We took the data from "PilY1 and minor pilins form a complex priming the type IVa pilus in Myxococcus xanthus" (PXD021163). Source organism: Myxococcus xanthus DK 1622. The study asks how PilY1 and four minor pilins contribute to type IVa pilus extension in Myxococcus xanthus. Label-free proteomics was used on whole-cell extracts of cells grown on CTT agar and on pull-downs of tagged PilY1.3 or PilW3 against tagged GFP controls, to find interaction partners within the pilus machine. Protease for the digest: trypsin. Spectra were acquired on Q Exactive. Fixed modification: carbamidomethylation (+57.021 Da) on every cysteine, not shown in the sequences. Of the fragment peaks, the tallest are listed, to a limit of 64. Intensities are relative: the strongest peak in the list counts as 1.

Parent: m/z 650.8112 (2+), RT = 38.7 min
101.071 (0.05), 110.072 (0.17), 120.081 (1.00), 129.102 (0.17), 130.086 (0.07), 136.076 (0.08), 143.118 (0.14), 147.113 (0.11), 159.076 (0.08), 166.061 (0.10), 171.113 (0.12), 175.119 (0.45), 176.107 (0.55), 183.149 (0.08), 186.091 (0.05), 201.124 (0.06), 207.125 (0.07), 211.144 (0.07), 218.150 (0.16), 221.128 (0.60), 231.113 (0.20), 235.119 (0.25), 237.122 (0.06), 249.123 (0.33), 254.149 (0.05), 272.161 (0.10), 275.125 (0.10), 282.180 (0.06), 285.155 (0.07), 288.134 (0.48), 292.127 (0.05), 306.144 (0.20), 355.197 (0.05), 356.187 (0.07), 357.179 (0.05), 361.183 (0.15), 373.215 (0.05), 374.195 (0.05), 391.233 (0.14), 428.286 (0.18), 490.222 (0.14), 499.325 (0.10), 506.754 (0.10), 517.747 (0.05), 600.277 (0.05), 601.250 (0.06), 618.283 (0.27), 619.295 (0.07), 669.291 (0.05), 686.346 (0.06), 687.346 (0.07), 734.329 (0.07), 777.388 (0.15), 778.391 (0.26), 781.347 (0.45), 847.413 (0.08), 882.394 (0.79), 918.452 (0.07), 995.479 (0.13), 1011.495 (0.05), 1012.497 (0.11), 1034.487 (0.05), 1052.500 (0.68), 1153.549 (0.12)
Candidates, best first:
* FTGLTYQEADR, near certain
Molecular formula: C57H85N15O20; Precursor error: -1.3 ppm; Explained intensity: 63%; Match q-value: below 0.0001; Observed mass: 1299.608 Da; Residues whose order the peaks leave open: A9-D10
Explained peaks:
m/z 175.119: y1 +R
m/z 361.183: y3 +AD
m/z 490.222: y4 +E
m/z 618.283: y5 +Q
m/z 781.347: y6 +Y
m/z 882.394: y7 +T
m/z 995.479: y8 +L
m/z 1052.500: y9 +G
m/z 1153.549: y10 +T
m/z 249.123: b2 +FT
m/z 306.144: b3 +G
m/z 600.277: y5-H2O
m/z 1034.487: y9-H2O
m/z 517.747: y9-H2O++
m/z 231.113: b2-H2O
m/z 288.134: b3-H2O
m/z 221.128: a2
m/z 143.118: int GL-CO
m/z 159.076: int TG
m/z 171.113: int GL
m/z 254.149: int TGL-H2O
m/z 272.161: int TGL
m/z 292.127: int YQ
m/z 101.071: immonium Q
m/z 120.081: immonium F
m/z 136.076: immonium Y